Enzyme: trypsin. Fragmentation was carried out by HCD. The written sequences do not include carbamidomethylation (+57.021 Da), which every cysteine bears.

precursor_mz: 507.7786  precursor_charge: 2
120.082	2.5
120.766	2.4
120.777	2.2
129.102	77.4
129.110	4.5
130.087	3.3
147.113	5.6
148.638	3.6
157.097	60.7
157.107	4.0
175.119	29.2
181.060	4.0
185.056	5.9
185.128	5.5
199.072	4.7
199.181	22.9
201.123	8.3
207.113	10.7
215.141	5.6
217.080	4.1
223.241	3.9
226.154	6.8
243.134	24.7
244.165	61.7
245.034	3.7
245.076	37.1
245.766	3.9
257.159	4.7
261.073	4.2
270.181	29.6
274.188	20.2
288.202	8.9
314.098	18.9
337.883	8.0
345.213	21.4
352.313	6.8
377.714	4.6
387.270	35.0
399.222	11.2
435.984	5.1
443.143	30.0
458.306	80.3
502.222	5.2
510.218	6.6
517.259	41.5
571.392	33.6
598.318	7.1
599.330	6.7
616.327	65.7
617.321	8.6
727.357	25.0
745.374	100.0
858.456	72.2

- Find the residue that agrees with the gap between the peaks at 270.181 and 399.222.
  Measured gap 129.041 versus residue mass 129.043: a match to glutamate (E).

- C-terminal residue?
  It is lysine (K).

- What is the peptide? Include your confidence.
  [Carbamyl]-IIEVGDTPK - very strong

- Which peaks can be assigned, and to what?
  y1 147.113, y2 244.165, y3 345.213, y5 517.259, y6 616.327, y7 745.374, y8 858.456, b1 157.097, b2 270.181, b3 399.222, y1-NH3 130.087, y2-H2O 226.154, y6-H2O 598.318, y7-H2O 727.357, a1 129.102, internal-DT-H2O 199.072, internal-IE-CO 215.141, internal-DT 217.080, internal-IE 243.134